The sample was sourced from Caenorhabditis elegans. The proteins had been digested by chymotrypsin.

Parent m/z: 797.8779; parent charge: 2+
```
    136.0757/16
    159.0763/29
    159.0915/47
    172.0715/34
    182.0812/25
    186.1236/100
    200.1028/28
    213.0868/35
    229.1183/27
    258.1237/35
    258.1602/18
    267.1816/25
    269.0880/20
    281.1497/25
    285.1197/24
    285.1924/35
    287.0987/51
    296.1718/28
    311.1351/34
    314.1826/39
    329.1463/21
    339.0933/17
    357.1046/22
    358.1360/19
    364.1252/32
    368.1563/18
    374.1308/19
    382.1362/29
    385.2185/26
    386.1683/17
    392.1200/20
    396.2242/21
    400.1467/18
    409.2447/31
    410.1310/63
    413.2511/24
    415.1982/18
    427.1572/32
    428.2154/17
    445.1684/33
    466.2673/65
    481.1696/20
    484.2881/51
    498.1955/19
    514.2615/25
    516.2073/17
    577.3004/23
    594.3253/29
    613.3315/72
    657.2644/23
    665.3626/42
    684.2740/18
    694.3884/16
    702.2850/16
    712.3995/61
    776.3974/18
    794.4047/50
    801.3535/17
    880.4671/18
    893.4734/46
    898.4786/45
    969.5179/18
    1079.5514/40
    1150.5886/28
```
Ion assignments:
- 136.0757: imm. Y
- 159.0763: b2
- 159.0915: imm. W
- 182.0812: y1
- 281.1497: y2
- 285.1924: internal GKV
- 287.0987: internal NGD
- 311.1351: internal EAQ-H2O
- 314.1826: internal QGK
- 329.1463: internal EAQ
- 358.1360: internal NGDA
- 374.1308: internal SNGD
- 385.2185: internal AQGK
- 386.1683: internal EAQG
- 409.2447: y3
- 413.2511: internal QGKV
- 415.1982: internal WVE
- 427.1572: b5-H2O
- 428.2154: internal VEAQ
- 445.1684: b5
- 466.2673: y4
- 498.1955: b6-H2O
- 516.2073: b6
- 577.3004: y5-NH3
- 594.3253: y5
- 665.3626: y6
- 684.2740: b7-H2O
- 702.2850: b7
- 776.3974: y7-H2O
- 794.4047: y7
- 801.3535: b8
- 893.4734: y8
- 1079.5514: y9
- 1150.5886: y10
Hits:
  ASNGDAWVEAQGKVY (confidence 0.99)
Modifications: none; Chemical formula: C70H103N19O24; Precursor error: -0.7 ppm; Backbone bonds with an ion: 11 of 14; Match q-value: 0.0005; Species: Caenorhabditis elegans; Neutral mass: 1593.741 Da; Order not fixed by the main ion series: A1-S2, N3-D5